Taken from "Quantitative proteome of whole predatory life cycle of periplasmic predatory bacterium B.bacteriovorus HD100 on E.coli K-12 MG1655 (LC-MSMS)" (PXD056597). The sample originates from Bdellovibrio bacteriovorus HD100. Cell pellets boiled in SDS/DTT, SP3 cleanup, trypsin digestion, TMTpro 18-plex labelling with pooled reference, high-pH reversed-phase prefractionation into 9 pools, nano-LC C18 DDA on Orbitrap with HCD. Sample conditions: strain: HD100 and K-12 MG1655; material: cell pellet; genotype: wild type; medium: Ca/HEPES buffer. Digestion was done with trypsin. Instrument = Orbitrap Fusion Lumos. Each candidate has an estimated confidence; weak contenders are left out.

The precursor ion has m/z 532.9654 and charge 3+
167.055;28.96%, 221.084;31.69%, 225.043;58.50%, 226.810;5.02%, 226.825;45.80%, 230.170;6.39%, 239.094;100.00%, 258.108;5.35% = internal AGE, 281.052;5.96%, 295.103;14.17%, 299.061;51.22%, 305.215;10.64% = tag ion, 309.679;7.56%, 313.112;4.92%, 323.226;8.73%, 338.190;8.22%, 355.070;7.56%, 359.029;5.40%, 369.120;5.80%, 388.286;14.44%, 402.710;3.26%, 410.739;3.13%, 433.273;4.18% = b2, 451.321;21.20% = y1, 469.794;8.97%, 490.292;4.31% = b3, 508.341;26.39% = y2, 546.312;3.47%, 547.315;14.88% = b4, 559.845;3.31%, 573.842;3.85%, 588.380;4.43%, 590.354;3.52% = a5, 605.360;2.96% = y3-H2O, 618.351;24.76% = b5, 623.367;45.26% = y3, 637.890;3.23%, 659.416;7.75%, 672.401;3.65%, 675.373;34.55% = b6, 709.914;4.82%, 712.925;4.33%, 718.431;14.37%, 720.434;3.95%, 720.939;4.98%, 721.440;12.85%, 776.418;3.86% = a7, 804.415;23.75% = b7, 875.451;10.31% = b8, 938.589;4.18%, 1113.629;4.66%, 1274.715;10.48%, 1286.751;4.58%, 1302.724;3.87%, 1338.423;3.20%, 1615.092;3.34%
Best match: (tmtpro)-GAGGAGEAVDGK(tmtpro), probability 99%
Modifications: a TMTpro tag on the N-terminus and a TMTpro tag on K12
Chemical formula: C55[13C]14H115N15[15N]4O23
Monoisotopic mass: 1595.8764 Da
Mass error: -1.3 ppm
Cleavages seen: 10 of 11
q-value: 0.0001
Source protein: Uncharacterized protein (Bd0523, Q6MQE7)
Residues: 391-402
Precursor neutral mass: 1595.874 Da